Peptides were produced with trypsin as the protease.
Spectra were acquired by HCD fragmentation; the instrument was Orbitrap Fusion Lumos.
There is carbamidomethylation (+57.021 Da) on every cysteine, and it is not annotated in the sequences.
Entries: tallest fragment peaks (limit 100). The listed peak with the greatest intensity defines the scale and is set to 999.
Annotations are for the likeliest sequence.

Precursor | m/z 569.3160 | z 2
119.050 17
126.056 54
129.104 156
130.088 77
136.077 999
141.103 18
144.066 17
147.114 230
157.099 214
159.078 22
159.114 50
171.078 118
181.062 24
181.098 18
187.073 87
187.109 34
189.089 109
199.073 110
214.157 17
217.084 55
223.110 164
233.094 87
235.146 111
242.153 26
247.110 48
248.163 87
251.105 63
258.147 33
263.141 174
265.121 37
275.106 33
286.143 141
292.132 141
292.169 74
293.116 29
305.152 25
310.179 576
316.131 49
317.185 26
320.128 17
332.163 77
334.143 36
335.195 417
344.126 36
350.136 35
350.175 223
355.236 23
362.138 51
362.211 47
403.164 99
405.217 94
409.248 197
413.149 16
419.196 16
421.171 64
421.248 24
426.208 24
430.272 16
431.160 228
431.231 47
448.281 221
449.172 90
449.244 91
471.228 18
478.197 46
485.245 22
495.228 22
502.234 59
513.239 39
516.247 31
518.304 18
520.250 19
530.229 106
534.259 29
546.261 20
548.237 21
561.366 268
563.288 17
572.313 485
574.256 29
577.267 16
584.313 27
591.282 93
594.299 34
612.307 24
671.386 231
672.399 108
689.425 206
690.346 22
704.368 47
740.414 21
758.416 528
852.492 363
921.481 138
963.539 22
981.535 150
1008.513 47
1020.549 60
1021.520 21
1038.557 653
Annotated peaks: 147.114 -> y1; 248.163 -> y2; 335.195 -> y3; 448.281 -> y4; 561.366 -> y5; 689.425 -> y6; 852.492 -> y7; 981.535 -> y8; 1038.557 -> y9; 157.099 -> b2; 286.143 -> b3; 577.267 -> b5; 690.346 -> b6; 130.088 -> y1-NH3; 317.185 -> y3-H2O; 430.272 -> y4-H2O; 672.399 -> y6-NH3; 1020.549 -> y9-H2O; 129.104 -> a2; 258.147 -> a3; 159.078 -> GE-CO internal; 171.078 -> ST-H2O internal; 187.073 -> GE internal; 189.089 -> ST internal; 214.157 -> QL-CO internal; 242.153 -> QL internal; 265.121 -> EY-CO internal; 275.106 -> EY-H2O internal; 292.132 -> YQ internal; 293.116 -> EY internal; 350.136 -> GEY internal; 355.236 -> QLI internal; 405.217 -> YQL internal; 478.197 -> GEYQ internal; 518.304 -> YQLI internal; 534.259 -> EYQL internal; 136.077 -> imm Y
Best match: VGEYQLISTK (0.99)
Formula: C51H84N12O17; Calculated mass: 1136.6077 Da; Precursor error: +8.5 ppm; Explained intensity: 50%; Cleavages seen: 9 of 9; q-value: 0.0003; Order not fixed by the main ion series: none